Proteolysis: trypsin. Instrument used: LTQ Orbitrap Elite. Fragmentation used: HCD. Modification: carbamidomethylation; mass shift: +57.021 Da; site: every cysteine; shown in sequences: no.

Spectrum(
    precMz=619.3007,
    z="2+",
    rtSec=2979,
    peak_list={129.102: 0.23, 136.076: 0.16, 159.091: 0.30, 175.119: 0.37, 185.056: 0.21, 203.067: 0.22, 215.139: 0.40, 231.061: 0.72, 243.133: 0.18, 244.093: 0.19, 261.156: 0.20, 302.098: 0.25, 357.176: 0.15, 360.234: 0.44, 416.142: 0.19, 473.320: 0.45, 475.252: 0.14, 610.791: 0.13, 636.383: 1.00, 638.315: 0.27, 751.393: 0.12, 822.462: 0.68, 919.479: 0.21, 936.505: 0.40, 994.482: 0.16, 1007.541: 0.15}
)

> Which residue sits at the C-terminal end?
That is arginine (R).

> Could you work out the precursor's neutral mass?
The m/z less the proton mass (1.00728), all multiplied by 2, is 1236.587 Da.

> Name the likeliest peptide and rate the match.
DDANWYIGKR
Chance of being right: 99%

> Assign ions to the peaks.
136.076 (imm. Y); 159.091 (imm. W); 175.119 (y1); 203.067 (a2); 231.061 (b2); 302.098 (b3); 360.234 (y3); 416.142 (b4); 473.320 (y4); 610.791 (prec-NH3(2+)); 636.383 (y5); 822.462 (y6); 919.479 (y7-NH3); 936.505 (y7); 1007.541 (y8)

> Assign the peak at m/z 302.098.
For m/z 302.098, the assignment is b3: the first 3 residues (DDA), charge 1+.

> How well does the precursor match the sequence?
We calculate m/z 619.3016, so the error is -1.5 ppm.

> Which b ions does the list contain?
b2, b3 and b4.

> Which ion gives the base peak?
m/z 636.383 is labelled y5, which refers to the last 5 residues (YIGKR), charge 1+.